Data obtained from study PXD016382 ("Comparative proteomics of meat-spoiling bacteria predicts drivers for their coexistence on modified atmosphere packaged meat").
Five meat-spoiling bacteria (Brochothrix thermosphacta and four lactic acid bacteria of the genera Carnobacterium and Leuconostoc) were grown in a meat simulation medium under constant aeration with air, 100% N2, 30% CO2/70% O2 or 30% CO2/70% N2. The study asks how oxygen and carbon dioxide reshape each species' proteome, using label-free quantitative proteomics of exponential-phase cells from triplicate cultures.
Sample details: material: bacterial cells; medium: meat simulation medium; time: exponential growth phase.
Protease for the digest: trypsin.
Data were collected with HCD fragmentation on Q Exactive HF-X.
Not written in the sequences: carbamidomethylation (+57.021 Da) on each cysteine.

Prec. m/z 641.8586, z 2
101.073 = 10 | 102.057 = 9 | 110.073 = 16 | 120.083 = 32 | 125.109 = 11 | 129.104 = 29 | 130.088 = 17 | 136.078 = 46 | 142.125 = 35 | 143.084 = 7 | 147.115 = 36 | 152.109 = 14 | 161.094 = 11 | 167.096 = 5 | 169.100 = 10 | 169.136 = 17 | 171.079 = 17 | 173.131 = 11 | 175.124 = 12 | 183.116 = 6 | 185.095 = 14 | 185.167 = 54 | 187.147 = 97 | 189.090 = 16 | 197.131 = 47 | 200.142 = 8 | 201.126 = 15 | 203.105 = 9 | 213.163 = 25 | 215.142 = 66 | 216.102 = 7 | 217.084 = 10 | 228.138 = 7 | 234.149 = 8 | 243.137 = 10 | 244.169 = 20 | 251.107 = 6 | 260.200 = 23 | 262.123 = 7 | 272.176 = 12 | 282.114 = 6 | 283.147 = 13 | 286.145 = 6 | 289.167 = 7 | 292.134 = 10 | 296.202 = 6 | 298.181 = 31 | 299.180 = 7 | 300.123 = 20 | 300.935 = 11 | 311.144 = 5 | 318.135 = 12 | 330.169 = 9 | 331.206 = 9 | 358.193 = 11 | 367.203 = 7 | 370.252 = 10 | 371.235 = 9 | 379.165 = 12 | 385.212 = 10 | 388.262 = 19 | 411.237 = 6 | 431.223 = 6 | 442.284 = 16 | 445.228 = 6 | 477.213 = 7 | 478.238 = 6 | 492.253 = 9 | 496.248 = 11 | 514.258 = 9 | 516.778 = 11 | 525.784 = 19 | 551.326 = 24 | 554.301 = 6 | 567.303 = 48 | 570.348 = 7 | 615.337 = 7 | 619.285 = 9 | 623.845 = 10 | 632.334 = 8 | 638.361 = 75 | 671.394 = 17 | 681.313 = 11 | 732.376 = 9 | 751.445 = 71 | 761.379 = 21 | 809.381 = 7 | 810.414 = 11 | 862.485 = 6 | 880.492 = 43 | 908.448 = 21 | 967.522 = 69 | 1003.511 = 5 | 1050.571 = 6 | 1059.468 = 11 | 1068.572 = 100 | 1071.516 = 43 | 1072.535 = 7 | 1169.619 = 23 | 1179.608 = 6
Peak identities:
101.073	Imm-Q
102.057	Imm-E
129.104	y1-H2O+
130.088	y1-NH3+
136.078	Imm-Y
147.115	y1+
161.094	internal TS-CO
171.079	internal TS-H2O
173.131	internal LS-CO
183.116	internal LS-H2O
185.095	internal TT-H2O
187.147	a2+
189.090	internal TS
197.131	b2-H2O+
201.126	internal LS
203.105	internal TT
215.142	b2+
217.084	internal SE
243.137	internal EL
251.107	internal SY
260.200	y2+
292.134	internal YQ
298.181	b3-H2O+
300.123	internal TSE-H2O
318.135	internal TSE
330.169	internal SEL
370.252	y3-H2O+
371.235	y3-NH3+
379.165	internal SYQ
385.212	b4-H2O+
388.262	y3+
431.223	internal TSEL
492.253	internal LSYQ
514.258	b5-H2O+
525.784	y9-H2O++
551.326	y4+
638.361	y5+
751.445	y6+
862.485	y7-H2O+
880.492	y7+
967.522	y8+
1068.572	y9+
1169.619	y10+
Proposed sequence: LTTSELSYQIK
Confidence in the match: 99%
Modified residues: none | Elemental formula: C57H95N13O20 | Monoisotopic mass: 1281.6816 Da | Precursor error: +16.4 ppm | Bond coverage: 10 of 10 | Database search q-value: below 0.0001 | Protein: 2-succinylbenzoate--CoA ligase (menE, A0A7Z8CYQ9) | Position in protein: 83-93 | Taxon: Carnobacterium divergens | Observed mass: 1281.703 Da | Order taken from the database: none
Likely co-fragmented peptide: VIYFEETASPK (2+), giving b2+ 213.163, y2+ 244.169, y6+ 632.334, y7+ 761.379, y8+ 908.448, y9+ 1071.516